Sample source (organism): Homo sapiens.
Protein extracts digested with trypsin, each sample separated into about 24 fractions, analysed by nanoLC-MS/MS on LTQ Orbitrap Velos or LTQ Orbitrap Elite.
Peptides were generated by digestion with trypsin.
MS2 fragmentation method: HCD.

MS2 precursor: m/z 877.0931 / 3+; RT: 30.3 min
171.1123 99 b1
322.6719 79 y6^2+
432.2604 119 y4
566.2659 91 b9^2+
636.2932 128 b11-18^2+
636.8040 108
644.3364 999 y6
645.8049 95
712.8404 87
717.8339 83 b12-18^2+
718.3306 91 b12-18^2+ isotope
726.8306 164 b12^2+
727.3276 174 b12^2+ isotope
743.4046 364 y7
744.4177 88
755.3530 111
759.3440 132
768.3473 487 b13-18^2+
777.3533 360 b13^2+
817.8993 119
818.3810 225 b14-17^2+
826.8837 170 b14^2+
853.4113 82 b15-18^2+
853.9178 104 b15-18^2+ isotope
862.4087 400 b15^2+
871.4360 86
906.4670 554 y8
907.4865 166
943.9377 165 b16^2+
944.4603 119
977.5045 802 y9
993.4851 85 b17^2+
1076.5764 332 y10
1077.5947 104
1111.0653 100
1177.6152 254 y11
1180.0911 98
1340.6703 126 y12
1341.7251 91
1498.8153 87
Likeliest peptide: [Acetyl]-KTHIQDNHDGTYTVAYVPDVTGR (high)
Modifications: acetylation on the N-terminus
Molecular formula: C114H173N33O39
Calculated mass: 2628.2568 Da
Precursor error: +0.2 ppm
Bonds covered: 10 of 22
Protein: Filamin-A (FLNA, P21333)
Protein's organism: Homo sapiens
Neutral mass: 2628.257 Da
Stretches of unproven order: T2-D9, G10-T11, P18-D19, V20-R23